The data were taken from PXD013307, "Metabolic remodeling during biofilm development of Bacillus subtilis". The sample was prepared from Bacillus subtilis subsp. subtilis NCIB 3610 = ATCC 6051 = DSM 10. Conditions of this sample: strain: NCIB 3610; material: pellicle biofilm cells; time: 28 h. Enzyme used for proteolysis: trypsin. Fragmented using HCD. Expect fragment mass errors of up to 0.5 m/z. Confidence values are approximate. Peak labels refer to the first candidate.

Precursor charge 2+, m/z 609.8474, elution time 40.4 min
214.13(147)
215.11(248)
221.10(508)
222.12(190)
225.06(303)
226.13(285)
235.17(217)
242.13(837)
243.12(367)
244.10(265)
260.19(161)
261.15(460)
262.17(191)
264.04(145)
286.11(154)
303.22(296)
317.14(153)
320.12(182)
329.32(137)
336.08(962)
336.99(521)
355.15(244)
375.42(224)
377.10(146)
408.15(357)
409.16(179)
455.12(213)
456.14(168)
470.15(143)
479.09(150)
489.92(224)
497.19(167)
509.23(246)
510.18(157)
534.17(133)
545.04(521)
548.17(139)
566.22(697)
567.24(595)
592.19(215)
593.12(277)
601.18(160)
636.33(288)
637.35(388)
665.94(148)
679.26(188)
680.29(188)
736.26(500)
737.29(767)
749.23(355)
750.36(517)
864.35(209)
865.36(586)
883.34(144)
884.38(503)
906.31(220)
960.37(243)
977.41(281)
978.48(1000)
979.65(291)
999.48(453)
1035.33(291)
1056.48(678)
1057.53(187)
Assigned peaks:
* 303.22 = y2
* 636.33 = y5
* 749.23 = y6
* 375.42 = y6++
* 864.35 = y7
* 977.41 = y8
* 242.13 = b2
* 355.15 = b3
* 470.15 = b4
* 286.11 = y2-NH3
* 225.06 = b2-NH3
* 214.13 = a2
Sequence: LQLDLGFEKR (98%)
PTMs: none
Intensity explained: 17%
Backbone bonds with an ion: 5 of 9
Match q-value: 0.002
Neutral mass: 1217.680 Da